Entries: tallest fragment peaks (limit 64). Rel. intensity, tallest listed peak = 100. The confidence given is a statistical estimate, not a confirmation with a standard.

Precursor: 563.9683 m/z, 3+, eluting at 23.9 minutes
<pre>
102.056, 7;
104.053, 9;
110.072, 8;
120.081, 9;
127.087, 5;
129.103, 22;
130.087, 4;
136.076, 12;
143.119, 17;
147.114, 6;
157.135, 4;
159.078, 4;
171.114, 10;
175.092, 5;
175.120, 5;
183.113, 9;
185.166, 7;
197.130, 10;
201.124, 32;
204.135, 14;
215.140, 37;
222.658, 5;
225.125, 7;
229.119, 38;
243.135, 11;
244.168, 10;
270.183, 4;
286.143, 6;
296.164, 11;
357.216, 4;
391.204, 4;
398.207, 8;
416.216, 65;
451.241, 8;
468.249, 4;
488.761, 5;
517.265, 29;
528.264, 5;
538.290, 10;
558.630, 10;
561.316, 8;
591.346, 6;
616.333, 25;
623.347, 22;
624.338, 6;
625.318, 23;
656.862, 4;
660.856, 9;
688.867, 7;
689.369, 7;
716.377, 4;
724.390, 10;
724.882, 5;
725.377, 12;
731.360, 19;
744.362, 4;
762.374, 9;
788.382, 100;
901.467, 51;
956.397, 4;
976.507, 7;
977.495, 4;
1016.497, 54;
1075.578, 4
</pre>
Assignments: y1 at 147.11; y2 at 244.17; y3 at 391.20; y4 at 528.26; y5 at 625.32; y6 at 762.37; y8 at 976.51; y8++ at 488.76; y9 at 1075.58; y9++ at 538.29; y11++ at 623.35; y12++ at 688.87; y13++ at 724.39; b2 at 243.14; y1-H2O at 129.10; y1-NH3 at 130.09; y5-CH4SO at 561.32; y11-CH4SO++ at 591.35; b2-H2O at 225.13; b3-H2O at 296.16; a1 at 102.06; a2 at 215.14; int GIV at 270.18; immonium M at 104.05; immonium H at 110.07; y12++ iso1 at 689.37
Best match: ELAMGIVTLHPHM(ox)PK
Certainty: 0.99
Mods: oxidation on M13 | Theoretical neutral mass: 1688.8742 Da | Error: +5.2 ppm | Bonds covered: 11 of 14 | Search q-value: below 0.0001 | From protein: Menaquinol oxidoreductase (C3Y92_18535, A0A4P6HPB2) | Observed mass: 1688.883 Da | Residues the ladder does not order: E1-L2, G5-I6, T8-L9

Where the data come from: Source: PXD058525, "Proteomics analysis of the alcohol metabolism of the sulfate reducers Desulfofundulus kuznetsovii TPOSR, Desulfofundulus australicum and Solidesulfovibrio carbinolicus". Label-free proteomics of sulfate-reducing bacteria grown on different alcohols as electron donors, with lactate as a non-alcohol control, to identify the alcohol dehydrogenases and aldehyde oxidoreductases used. Desulfofundulus kuznetsovii TPOSR was grown on methanol, ethanol, propanediols, butanol, pentanol and heptanol, with and without cobalt and vitamin B12. Desulfofundulus australicum and Solidesulfovibrio carbinolicus were grown on methanol, ethanol and lactate, in biological triplicates. Sample details: material: cells; genotype: wild type; treatment: electron donor: methanol; dose: 20 mM; medium: sulfate basal medium with cobalt and vitamin B12; time: mid-exponential phase. The digest was prepared with trypsin. MS instrument: Orbitrap Exploris 480 | fragmentation: HCD.